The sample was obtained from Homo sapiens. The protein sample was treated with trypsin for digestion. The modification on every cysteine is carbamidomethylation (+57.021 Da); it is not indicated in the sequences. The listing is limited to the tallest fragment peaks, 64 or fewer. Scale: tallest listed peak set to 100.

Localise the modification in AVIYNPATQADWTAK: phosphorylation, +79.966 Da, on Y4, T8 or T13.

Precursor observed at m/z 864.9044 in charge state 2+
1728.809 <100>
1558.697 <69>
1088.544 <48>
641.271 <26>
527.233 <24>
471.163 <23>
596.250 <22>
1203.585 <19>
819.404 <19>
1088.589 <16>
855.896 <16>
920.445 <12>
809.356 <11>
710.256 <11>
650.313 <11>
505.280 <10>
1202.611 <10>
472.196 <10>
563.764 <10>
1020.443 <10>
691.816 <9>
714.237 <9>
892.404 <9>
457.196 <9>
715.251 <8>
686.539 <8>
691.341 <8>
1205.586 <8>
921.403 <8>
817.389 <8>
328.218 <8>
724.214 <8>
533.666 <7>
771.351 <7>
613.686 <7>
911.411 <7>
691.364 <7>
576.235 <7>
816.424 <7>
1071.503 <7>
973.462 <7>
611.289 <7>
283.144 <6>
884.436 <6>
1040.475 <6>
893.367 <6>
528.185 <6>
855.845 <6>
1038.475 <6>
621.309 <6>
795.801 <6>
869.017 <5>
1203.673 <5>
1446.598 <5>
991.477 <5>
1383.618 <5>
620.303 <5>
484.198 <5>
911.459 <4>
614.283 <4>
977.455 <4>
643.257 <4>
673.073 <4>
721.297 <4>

ion(s): b5 at 641.271, y8 at 920.445 and y10 at 1088.544 | fits: Y4 | does not fit: T8. Placement on Y4 fits b5 at 641.271, y7 at 819.404 and y10 at 1088.544; placement on T13 does not. So it is Y4: AVIY[Phospho]NPATQADWTAK.

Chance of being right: 99%
Labelled peaks:
  471.163 int(IY[Phospho]N)
  505.280 y4
  527.233 b4
  620.303 y5
  641.271 b5
  691.341 y6
  721.297 b6-NH3
  771.351 y13-NH3++
  809.356 b7
  819.404 y7
  855.896 prec-H2O++
  892.404 b8-H2O
  893.367 b8-NH3
  920.445 y8
  973.462 y9-H2O
  991.477 y9
  1020.443 b9-H2O
  1038.475 b9
  1071.503 y10-NH3
  1088.544 y10
  1558.697 y13
  1728.809 prec